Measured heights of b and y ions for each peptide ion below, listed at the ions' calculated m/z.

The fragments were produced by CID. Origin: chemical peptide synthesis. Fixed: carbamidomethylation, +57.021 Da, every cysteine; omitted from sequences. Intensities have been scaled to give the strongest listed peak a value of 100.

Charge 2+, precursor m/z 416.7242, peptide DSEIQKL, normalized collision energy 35
[
132.102,"18" "y1+"
203.066,"30" "b2+"
260.197,"63" "y2+"
315.695,"5" "y5++"
332.109,"39" "b3+"
351.177,"29" "b6++"
359.211,"11" "y6++"
388.255,"68" "y3+"
445.193,"48" "b4+"
501.340,"100" "y4+"
573.251,"43" "b5+"
630.382,"78" "y5+"
701.346,"53" "b6+"
]

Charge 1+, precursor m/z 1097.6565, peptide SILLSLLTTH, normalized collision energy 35
[
314.207,"2" "b3+"
358.172,"35" "y3+"
427.292,"33" "b4+"
471.256,"67" "y4+"
514.324,"28" "b5+"
584.340,"51" "y5+"
627.408,"84" "b6+"
671.372,"100" "y6+"
740.492,"91" "b7+"
784.456,"65" "y7+"
841.539,"58" "b8+"
897.540,"88" "y8+"
942.587,"23" "b9+"
1010.624,"5" "y9+"
]

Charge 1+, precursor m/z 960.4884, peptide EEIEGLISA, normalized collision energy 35
[
372.177,"5" "b3+"
460.277,"1" "y5+"
501.219,"2" "b4+"
558.241,"4" "b5+"
589.319,"5" "y6+"
671.325,"45" "b6+"
702.403,"4" "y7+"
784.409,"100" "b7+"
871.441,"39" "b8+"
]

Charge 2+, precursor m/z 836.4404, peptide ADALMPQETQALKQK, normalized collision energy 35
[
258.108,"6" "b3+"
275.171,"2" "y2+"
371.193,"7" "b4+"
403.266,"5" "y3+"
502.233,"8" "b5+"
516.350,"5" "y4+"
585.828,"42" "y10++"
587.388,"8" "y5+"
599.286,"1" "b6+"
651.348,"20" "y11++"
699.358,"1" "b13++"
707.890,"6" "y12++"
715.446,"3" "y6+"
727.344,"1" "b7+"
743.408,"40" "y13++"
763.388,"2" "b14++"
800.922,"3" "y14++"
816.494,"8" "y7+"
856.387,"1" "b8+"
945.536,"6" "y8+"
1073.595,"2" "y9+"
1156.530,"3" "b11+"
1170.648,"100" "y10+"
1269.614,"4" "b12+"
1301.688,"9" "y11+"
1397.709,"1" "b13+"
1525.768,"2" "b14+"
]